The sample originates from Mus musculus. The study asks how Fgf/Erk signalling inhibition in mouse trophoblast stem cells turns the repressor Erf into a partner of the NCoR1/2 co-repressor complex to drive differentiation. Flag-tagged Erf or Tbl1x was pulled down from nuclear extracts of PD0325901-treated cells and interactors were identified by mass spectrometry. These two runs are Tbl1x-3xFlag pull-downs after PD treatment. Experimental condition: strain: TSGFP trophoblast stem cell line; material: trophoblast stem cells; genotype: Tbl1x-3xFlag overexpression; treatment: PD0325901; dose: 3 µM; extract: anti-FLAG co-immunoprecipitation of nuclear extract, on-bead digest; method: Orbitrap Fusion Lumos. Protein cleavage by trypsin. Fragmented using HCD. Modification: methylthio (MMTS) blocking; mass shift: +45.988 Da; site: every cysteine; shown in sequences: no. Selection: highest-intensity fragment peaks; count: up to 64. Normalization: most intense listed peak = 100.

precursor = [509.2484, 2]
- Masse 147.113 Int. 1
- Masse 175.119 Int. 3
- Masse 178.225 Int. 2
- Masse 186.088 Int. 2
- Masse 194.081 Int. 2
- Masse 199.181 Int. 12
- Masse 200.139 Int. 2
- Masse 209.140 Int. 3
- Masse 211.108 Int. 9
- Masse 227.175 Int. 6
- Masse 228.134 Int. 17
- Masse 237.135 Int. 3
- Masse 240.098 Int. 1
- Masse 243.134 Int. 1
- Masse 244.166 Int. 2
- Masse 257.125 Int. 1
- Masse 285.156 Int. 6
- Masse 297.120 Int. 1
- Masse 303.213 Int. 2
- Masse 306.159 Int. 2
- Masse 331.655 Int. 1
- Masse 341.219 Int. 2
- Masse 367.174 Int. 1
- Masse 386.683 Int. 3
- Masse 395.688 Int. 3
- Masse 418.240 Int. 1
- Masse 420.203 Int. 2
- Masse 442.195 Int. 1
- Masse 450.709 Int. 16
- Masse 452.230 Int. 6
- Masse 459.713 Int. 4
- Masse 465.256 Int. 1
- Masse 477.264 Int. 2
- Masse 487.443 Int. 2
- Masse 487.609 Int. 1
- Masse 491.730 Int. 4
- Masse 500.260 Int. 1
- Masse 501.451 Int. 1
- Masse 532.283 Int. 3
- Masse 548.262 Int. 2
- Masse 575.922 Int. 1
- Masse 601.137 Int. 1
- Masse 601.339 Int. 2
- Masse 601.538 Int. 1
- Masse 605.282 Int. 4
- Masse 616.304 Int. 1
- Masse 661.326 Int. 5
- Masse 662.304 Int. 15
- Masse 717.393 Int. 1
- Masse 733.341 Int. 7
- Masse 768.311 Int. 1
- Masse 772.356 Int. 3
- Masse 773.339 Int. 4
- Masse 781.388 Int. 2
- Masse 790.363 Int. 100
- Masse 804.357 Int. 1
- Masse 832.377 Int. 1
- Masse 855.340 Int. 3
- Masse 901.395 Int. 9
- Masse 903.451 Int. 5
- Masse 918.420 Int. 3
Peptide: VQGAGGQNMR, probability 99%
Modifications: none; Theoretical neutral mass: 1016.4822 Da; Protein: Nucleolar GTP-binding protein 2 (Gnl2, Q99LH1); Measured neutral mass: 1016.482 Da; Stretches of unproven order: none
Labelled peaks:
| m/z | ion |
|---|---|
| 175.119 | y1 |
| 186.088 | int QG |
| 200.139 | a2 |
| 211.108 | b2-NH3 |
| 228.134 | b2 |
| 257.125 | int QGA |
| 285.156 | b3 |
| 306.159 | y2 |
| 331.655 | y6²⁺ |
| 367.174 | y7²⁺ |
| 395.688 | y8²⁺ |
| 420.203 | y3 |
| 452.230 | b6-H2O |
| 459.713 | y9²⁺ |
| 548.262 | y4 |
| 605.282 | y5 |
| 662.304 | y6 |
| 733.341 | y7 |
| 773.339 | y8-NH3 |
| 790.363 | y8 |
| 901.395 | y9-NH3 |
| 918.420 | y9 |